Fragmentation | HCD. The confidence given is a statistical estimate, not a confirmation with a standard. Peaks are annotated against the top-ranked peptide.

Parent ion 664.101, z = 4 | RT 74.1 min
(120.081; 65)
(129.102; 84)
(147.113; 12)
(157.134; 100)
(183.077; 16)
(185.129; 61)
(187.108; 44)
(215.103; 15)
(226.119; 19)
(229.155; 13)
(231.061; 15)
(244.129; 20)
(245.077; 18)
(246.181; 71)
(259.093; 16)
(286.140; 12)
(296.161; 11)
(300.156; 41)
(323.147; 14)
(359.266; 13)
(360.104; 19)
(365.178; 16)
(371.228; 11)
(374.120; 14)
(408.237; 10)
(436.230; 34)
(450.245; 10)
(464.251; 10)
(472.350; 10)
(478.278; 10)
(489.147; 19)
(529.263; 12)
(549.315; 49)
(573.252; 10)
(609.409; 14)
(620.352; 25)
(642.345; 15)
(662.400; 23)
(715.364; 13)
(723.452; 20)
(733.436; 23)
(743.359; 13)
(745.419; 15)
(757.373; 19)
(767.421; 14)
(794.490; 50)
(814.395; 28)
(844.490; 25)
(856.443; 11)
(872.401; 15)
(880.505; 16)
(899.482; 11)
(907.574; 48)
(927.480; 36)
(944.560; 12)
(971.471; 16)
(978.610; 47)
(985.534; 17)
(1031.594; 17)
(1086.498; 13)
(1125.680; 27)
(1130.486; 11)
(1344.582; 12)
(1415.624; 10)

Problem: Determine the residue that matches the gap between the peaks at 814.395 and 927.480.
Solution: Between the peaks lies a gap of 113.085, matching leucine or isoleucine (L/I), for which the residue mass is 113.084.

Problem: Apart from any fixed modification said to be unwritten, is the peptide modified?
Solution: None to report.

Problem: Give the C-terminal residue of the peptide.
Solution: That is valine (V).

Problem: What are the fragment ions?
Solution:
- 246.181: y2 +KV
- 359.266: y3 +I
- 472.350: y4 +L
- 609.409: y5 +H
- 723.452: y6 +N
- 794.490: y7 +A
- 907.574: y8 +L
- 978.610: y9 +A
- 1125.680: y10 +F
- 185.129: b2 +LA
- 300.156: b3 +D
- 642.345: b6 +VDK
- 757.373: b7 +D
- 814.395: b8 +G
- 927.480: b9 +L
- 229.155: y2-NH3
- 157.134: a2
- 899.482: a9
- 187.108: int(DV-CO)
- 215.103: int(DV)
- 231.061: int(DD)
- 244.129: int(DK)
- 245.077: int(DE)
- 259.093: int(EE)
- 286.140: int(ADV)
- 323.147: int(ANH)
- 360.104: int(DDE)
- 374.120: int(DEE)
- 436.230: int(LANH)
- 478.278: int(NHLI)
- 489.147: int(DDEE)
- 120.081: imm F

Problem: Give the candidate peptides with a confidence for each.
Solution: LADVDKDGLLDDEEFALANHLIKV
Est. probability: 99%

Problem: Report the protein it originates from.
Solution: EH domain-containing protein 1 (EHD1, Q9H4M9), residues 487 to 510.